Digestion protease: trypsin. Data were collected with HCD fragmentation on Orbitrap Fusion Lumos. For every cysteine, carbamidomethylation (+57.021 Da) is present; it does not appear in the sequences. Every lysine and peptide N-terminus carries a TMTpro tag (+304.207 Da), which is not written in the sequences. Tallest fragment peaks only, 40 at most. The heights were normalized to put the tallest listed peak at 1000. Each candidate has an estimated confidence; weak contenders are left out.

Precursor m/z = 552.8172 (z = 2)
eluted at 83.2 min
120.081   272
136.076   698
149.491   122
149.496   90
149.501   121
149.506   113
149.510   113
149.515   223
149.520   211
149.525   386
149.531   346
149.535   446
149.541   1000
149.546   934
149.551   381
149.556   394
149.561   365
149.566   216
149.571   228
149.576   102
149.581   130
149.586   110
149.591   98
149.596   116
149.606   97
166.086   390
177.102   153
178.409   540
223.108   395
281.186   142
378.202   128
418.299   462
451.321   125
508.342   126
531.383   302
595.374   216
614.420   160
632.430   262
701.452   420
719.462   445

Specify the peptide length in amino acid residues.
Residues: 7.

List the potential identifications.
  LLTSYGF - 99%

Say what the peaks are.
166.086: y1 | 223.108: y2 | 418.299: b1 | 531.383: b2 | 632.430: b3 | 719.462: b4 | 614.420: b3-18 | 701.452: b4-18 | 120.081: imm(F) | 136.076: imm(Y)

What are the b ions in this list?
b1, b2, b3 and b4.

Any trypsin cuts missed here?
No site was missed.

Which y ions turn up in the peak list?
y1 and y2.

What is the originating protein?
Cold shock domain-containing protein E1 (CSDE1, O75534), residues 33 to 39.